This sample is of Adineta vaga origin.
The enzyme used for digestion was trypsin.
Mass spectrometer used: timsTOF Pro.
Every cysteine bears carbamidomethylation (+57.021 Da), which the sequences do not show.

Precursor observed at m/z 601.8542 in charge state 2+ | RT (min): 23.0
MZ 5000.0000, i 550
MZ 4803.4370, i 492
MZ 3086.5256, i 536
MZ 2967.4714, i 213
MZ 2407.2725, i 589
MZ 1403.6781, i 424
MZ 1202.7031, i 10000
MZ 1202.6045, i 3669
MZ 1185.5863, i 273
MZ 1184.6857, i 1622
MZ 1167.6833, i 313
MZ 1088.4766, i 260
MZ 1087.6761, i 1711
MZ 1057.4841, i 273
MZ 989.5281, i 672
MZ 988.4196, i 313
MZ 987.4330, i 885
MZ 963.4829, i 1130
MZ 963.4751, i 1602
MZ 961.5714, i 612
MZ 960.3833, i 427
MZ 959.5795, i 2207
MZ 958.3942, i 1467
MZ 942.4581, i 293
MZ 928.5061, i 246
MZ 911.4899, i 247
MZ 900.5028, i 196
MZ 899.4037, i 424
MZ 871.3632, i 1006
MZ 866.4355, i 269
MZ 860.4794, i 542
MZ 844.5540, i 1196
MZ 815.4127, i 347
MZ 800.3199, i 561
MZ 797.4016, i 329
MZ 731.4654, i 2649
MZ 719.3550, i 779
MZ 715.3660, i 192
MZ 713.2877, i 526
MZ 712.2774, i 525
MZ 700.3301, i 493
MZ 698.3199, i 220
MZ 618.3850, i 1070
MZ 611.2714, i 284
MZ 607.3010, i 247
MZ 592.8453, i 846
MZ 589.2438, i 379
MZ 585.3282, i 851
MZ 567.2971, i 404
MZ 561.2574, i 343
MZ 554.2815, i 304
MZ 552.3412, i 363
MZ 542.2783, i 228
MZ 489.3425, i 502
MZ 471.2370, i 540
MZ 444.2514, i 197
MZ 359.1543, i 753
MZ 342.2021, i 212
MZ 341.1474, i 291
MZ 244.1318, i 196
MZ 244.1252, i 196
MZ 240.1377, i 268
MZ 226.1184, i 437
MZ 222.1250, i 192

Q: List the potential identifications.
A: DKDLIETIKK (prob. 0.99)

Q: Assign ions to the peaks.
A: 489.34 [y_4] | 618.39 [y_5] | 731.47 [y_6] | 844.55 [y_7] | 959.58 [y_8] | 1087.68 [y_9] | 244.13 [b_2] | 359.15 [b_3] | 585.33 [b_5] | 815.41 [b_7] | 928.51 [b_8] | 226.12 [b_2-H2O] | 341.15 [b_3-H2O] | 797.40 [b_7-H2O] | 900.50 [a_8] | 592.85 [precursor-H2O++] | 1202.70 [precursor] | 342.20 [internal DLI]